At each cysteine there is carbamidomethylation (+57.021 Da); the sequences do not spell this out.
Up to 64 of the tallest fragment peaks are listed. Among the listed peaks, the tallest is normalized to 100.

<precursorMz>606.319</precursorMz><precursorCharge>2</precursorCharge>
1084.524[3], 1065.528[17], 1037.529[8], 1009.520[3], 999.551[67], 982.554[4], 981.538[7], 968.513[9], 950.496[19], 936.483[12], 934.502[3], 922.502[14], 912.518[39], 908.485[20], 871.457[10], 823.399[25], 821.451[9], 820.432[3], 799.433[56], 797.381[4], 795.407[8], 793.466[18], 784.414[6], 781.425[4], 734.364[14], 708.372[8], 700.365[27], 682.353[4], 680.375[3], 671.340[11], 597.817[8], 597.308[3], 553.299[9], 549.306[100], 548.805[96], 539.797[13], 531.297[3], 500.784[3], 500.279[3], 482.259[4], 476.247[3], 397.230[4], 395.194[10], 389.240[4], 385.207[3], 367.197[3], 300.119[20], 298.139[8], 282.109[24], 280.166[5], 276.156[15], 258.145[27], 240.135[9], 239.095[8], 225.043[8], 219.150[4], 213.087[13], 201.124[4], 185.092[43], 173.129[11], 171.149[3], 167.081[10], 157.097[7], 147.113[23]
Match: unidentified
Precursor neutral mass: 1210.623 Da

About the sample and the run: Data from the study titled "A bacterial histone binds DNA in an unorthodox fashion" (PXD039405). Sample conditions: organism: Bdellovibrio bacteriovorus; material: cells; extract: whole cell extract; method: Q Exactive, HCD, 120 min gradient. The digest was prepared with trypsin. Fragmentation used: HCD.